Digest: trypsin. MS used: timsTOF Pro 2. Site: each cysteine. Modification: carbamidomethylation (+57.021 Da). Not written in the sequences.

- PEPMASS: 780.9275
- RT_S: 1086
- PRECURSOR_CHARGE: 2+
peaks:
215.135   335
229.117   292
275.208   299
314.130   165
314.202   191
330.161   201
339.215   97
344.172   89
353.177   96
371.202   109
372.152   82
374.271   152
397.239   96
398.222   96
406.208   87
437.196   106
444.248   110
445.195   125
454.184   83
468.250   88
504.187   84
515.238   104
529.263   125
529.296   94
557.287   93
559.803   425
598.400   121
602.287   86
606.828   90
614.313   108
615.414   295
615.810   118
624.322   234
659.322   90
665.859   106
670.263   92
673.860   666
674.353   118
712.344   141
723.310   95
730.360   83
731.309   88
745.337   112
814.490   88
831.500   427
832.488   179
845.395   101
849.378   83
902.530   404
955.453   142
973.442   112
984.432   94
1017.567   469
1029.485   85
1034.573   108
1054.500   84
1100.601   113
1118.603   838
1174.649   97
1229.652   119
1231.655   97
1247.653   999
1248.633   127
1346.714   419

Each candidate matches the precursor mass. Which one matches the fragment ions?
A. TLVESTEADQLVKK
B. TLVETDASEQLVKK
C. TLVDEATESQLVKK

B, peptide TLVETDASEQLVKK. Totals of matched b and y ions: 11 for A, 16 for B and 11 for C.

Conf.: 0.99
Matched peaks: {"215.135": "b2", "229.117": "int VE", "275.208": "y2", "314.202": "b3", "374.271": "y3", "445.195": "int VETD", "559.803": "y10++", "598.400": "y5-NH3", "615.414": "y5", "615.810": "y11-NH3++", "624.322": "y11++", "659.322": "b6", "673.860": "y12++", "712.344": "b7-H2O", "730.360": "b7", "831.500": "y7", "902.530": "y8", "1017.567": "y9", "1100.601": "y10-H2O", "1118.603": "y10", "1229.652": "y11-H2O", "1247.653": "y11", "1346.714": "y12"}